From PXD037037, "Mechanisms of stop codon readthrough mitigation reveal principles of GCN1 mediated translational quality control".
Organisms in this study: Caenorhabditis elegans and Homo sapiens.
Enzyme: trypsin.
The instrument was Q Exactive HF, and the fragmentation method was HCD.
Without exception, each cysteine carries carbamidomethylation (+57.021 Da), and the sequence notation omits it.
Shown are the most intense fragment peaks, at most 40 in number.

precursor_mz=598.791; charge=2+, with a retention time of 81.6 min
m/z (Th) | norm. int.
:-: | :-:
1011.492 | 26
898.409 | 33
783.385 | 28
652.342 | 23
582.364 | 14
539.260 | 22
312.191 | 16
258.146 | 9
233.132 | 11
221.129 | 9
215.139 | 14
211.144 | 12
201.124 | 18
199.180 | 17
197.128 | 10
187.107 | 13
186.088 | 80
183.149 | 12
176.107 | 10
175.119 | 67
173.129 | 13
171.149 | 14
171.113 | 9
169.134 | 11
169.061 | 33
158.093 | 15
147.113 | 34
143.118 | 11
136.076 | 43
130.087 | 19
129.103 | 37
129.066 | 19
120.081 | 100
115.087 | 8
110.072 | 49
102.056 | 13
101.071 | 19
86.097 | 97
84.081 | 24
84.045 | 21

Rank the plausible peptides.
#1 GQLDMINYSR (99%)

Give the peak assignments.
immonium Q-NH3 at 84.045, immonium L/I at 86.097, immonium Q at 101.071, immonium Y at 136.076, a2 at 158.093, b2-NH3 at 169.061, y1 at 175.119, b2 at 186.088, y4 at 539.260, y5 at 652.342, y6 at 783.385, y7 at 898.409, y8 at 1011.492

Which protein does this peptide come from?
Anion exchange protein (abts-1, B3WFV9, Caenorhabditis elegans), residues 664 to 673; the same sequence is also encoded elsewhere (other genes: 1).

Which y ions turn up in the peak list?
y1, y4, y5, y6, y7 and y8.

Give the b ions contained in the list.
b2.